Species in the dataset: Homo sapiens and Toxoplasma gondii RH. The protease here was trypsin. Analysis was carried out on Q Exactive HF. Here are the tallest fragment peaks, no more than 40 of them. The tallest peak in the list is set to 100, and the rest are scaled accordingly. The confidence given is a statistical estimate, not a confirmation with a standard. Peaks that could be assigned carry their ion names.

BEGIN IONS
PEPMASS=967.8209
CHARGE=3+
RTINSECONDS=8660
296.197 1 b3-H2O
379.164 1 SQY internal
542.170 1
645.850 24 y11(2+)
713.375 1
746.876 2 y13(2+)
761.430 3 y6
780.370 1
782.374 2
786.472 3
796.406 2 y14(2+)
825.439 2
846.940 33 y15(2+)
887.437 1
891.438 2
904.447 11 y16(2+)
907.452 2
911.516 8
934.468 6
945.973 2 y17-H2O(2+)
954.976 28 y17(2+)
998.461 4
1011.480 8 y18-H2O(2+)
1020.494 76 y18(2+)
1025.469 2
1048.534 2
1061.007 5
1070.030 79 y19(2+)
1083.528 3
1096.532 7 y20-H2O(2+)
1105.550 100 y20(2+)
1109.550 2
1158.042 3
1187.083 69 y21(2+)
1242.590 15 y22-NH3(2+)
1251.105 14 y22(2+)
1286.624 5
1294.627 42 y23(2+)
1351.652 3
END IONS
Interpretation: VTLSQYAVMTDTVSDQSGTRPVQVYR
P(correct): 99%
Mods: none; Monoisotopic mass: 2900.4338 Da; Explained intensity: 90%; Backbone bonds with an ion: 13 of 25; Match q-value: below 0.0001; Organism: Toxoplasma gondii; Neutral mass: 2900.441 Da; Order not fixed by the main ion series: V1-L3, S14-D15, Q16-R20, P21-R26